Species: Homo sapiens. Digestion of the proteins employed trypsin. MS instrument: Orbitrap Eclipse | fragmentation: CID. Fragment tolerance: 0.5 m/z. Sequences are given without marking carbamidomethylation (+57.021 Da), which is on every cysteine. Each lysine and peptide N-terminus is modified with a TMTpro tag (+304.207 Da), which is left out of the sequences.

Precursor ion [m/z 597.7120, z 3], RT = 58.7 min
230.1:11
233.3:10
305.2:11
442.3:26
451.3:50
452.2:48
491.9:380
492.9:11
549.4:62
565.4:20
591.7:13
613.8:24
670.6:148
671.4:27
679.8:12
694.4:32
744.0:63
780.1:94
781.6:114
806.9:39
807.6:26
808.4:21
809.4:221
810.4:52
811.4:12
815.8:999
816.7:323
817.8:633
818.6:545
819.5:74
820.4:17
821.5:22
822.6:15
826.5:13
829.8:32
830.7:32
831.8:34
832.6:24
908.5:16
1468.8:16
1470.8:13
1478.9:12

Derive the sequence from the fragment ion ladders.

The precursor at m/z 597.7120, charge 3+, has a neutral mass of 1790.114 Da.

b series | from N-terminus | start H+ (1.007):
b2 565.4: +564.4 = a gap that could be E + M, or F + L/I, or L/I + M(+15.99), or P + Y, after taking off the terminal +304.21
b3 694.4: +129.0 = E
b4 809.4: +115.0 = D
b5 908.5: +99.1 = V
From the final b ion to the whole peptide (MH+ minus water): 864.6 = maybe K(+304.21) + K(+304.21)

Result: [564.4]EDV[864.6], incomplete where a mass is shown.

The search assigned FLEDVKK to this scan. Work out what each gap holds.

564.4 = [TMTpro]-FL (calculated 564.360)
864.6 = K[TMTpro]K[TMTpro] (calculated 864.604)
Total: 1790.112 Da calculated, 1790.114 Da from the precursor.

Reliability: secure
Interpreted peaks:
442.3 y2(2+)
451.3 y1
491.9 y3(2+)
549.4 y4(2+)
565.4 b2
613.8 y5(2+)
670.6 y6(2+)
694.4 b3
809.4 b4
810.4 b4 isotope
908.5 b5